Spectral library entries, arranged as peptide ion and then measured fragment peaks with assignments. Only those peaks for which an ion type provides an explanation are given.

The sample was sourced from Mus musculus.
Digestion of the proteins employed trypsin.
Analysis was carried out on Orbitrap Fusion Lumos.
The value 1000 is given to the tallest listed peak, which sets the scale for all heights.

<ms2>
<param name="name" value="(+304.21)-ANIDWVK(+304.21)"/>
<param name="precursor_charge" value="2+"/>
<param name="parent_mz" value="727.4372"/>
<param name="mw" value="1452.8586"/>
<masses>159.091 305.213 348.255 376.250 451.319 490.293 550.387 575.381 603.375 718.404 736.467 851.489 904.485</masses>
<heights>118 721 123 370 1000 409 272 121 88 870 121 57 79</heights>
<label>"immonium W" "whole tag" "a1" "b1" "y1" "b2" "y2" "a3" "b3" "b4" "y3" "y4" "b5"</label>
</ms2>
P(correct): 0.99